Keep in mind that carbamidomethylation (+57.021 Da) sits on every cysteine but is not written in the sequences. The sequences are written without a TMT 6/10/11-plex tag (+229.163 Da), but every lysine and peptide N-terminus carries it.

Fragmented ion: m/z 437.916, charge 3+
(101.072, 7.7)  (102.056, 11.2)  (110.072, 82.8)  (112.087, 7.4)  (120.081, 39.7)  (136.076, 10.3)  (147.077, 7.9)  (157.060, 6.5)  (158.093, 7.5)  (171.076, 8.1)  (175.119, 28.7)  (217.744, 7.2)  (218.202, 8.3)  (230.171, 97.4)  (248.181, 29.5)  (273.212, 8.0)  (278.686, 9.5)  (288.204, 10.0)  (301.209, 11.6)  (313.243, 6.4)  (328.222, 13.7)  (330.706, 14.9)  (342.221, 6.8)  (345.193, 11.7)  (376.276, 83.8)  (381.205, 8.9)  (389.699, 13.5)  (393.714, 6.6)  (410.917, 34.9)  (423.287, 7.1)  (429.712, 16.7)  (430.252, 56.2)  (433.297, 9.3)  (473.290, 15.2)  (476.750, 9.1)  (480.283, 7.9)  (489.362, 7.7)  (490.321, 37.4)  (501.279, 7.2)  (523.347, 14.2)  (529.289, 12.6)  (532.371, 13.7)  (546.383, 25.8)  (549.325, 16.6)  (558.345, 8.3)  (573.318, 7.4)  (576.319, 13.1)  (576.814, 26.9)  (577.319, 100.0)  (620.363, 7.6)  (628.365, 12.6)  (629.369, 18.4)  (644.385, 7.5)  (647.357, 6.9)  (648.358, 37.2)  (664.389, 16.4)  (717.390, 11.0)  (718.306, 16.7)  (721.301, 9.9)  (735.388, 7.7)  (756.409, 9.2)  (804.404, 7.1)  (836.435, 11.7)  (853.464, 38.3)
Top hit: AEFASSNK (99%)
Molecular formula: C52[13C]8H96N12[15N]2O18
Share of listed intensity explained: 45%
Backbone bonds with an ion: 7 of 7
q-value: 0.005
Protein: Leucine zipper transcription factor-like protein 1 (Lztfl1, Q562C6)
Protein's organism: Rattus norvegicus
Neutral mass: 1310.726 Da
Order not shown by the fragments: none
Interpreted peaks:
(101.072, 7.7) [?]  (102.056, 11.2) [imm(E)]  (110.072, 82.8) [?]  (112.087, 7.4) [?]  (120.081, 39.7) [imm(F)]  (136.076, 10.3) [?]  (147.077, 7.9) [?]  (157.060, 6.5) [?]  (158.093, 7.5) [?]  (171.076, 8.1) [?]  (175.119, 28.7) [?]  (217.744, 7.2) [?]  (218.202, 8.3) [?]  (230.171, 97.4) [intact tag]  (248.181, 29.5) [?]  (273.212, 8.0) [a1]  (278.686, 9.5) [?]  (288.204, 10.0) [?]  (301.209, 11.6) [b1]  (313.243, 6.4) [?]  (328.222, 13.7) [?]  (330.706, 14.9) [?]  (342.221, 6.8) [?]  (345.193, 11.7) [?]  (376.276, 83.8) [y1]  (381.205, 8.9) [?]  (389.699, 13.5) [?]  (393.714, 6.6) [?]  (410.917, 34.9) [?]  (423.287, 7.1) [?]  (429.712, 16.7) [?]  (430.252, 56.2) [b2]  (433.297, 9.3) [?]  (473.290, 15.2) [y2-NH3]  (476.750, 9.1) [?]  (480.283, 7.9) [?]  (489.362, 7.7) [?]  (490.321, 37.4) [y2]  (501.279, 7.2) [?]  (523.347, 14.2) [?]  (529.289, 12.6) [?]  (532.371, 13.7) [?]  (546.383, 25.8) [?]  (549.325, 16.6) [a3]  (558.345, 8.3) [?]  (573.318, 7.4) [?]  (576.319, 13.1) [?]  (576.814, 26.9) [?]  (577.319, 100.0) [b3]  (620.363, 7.6) [a4]  (628.365, 12.6) [?]  (629.369, 18.4) [?]  (644.385, 7.5) [?]  (647.357, 6.9) [y4-NH3]  (648.358, 37.2) [b4]  (664.389, 16.4) [y4]  (717.390, 11.0) [?]  (718.306, 16.7) [?]  (721.301, 9.9) [?]  (735.388, 7.7) [b5]  (756.409, 9.2) [?]  (804.404, 7.1) [b6-H2O]  (836.435, 11.7) [?]  (853.464, 38.3) [?]

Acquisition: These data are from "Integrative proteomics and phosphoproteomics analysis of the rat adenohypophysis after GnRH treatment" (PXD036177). Taxonomy: Rattus norvegicus. Experimental condition: material: adenohypophysis; multiplexed conditions: negative control and GnRH (gonadorelin) treated. Proteolytic enzyme: trypsin. Note that the data were acquired on Q Exactive HF with HCD fragmentation.